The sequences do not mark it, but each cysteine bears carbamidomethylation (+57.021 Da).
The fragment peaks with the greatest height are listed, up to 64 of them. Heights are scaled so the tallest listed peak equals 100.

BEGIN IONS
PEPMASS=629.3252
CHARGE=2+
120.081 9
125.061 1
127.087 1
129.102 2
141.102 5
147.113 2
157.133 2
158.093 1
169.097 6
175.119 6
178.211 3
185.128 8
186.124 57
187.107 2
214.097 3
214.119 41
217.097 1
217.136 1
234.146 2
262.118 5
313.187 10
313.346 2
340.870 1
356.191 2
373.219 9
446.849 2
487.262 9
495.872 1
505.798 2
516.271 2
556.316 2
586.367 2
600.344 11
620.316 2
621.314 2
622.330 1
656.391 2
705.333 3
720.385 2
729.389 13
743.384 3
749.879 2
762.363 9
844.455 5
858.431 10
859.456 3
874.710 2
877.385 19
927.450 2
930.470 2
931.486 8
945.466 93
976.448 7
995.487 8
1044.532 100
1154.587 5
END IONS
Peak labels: y1 +R (175.119), y3 +PT (373.219), y4 +N (487.262), y5 +L (600.344), y6 +E (729.389), y7 +E (858.431), y8 +S (945.466), y9 +V (1044.532), b2 +NV (214.119), b3 +V (313.187), y1-NH3 (158.093), y3-NH3 (356.191), y8-H2O (927.450), a2 (186.124), parent-H2O 2+ (620.316), internal VS-H2O (169.097), internal VS (187.107)
Possible identities:
1. NVVSEELNPTR - 0.99
Modifications: none | Formula: C52H88N16O20 | Cleavages seen: 8 of 10 | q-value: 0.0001 | Source protein: DnaJ homolog subfamily C member 10 (LOC113497229, A0A7E5VWJ3) | Location: 1234-1244 | Order not fixed by the main ion series: N1-V2, P9-T10

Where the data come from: Species in the dataset: Spodoptera frugiperda and Trichoplusia ni. Cell pellets lysed by sonication in RapiGest, reduced/alkylated, TCA precipitated, LysC/trypsin digested, HLB desalted, offline high-pH RP fractionation into 10 pooled fractions; nanoLC-MS/MS DDA HCD on Orbitrap Fusion Lumos. Recorded for this sample: strain: High Five; material: cells; extract: tryptic peptides, high pH reversed-phase prefractionated; method: MaxQuant Andromeda peak list, HCD FTMS. Enzyme: trypsin. Note that fragments of known charge are reported as if singly charged.